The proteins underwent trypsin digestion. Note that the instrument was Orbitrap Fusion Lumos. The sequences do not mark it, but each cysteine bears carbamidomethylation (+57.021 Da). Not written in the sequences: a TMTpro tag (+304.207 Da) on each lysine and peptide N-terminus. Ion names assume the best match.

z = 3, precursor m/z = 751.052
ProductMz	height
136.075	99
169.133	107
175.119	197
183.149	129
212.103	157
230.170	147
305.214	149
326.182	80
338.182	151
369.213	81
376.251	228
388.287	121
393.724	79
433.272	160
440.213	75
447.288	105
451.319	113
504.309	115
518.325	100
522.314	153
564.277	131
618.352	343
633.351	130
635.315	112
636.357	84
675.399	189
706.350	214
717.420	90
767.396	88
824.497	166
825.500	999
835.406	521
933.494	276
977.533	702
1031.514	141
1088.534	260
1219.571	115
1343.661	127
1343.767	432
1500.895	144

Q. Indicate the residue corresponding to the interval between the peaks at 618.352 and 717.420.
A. Spacing 99.068 -> valine (V), residue mass 99.068.

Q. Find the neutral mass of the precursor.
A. With 1.00728 as the proton mass, (m/z − 1.00728) × 3 = 2250.134 Da.

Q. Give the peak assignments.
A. y1 +R (175.119), y2 +Y (338.182), y4 +PE (564.277), y5 +A (635.315), y6 +A (706.350), y9 +PVE (1031.514), y10 +G (1088.534), y11 +M (1219.571), b1 +Q (433.272), b2 +A (504.309), b3 +N (618.352), b4 +V (717.420), b6 +SE (933.494), imm Y (136.075), whole tag (305.214)

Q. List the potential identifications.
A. QANVSEVMGPVEAAPEYR
Match confidence: 99%

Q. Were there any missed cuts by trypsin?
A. No missed cleavages.

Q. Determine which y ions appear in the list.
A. y1, y2, y4, y5, y6, y9, y10 and y11.

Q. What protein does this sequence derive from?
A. U4/U6 small nuclear ribonucleoprotein Prp31 (Prpf31, Q8CCF0), residues 74 to 91.

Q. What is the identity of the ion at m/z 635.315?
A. It is y5 at m/z 635.315: the last 5 residues (APEYR), charge 1+.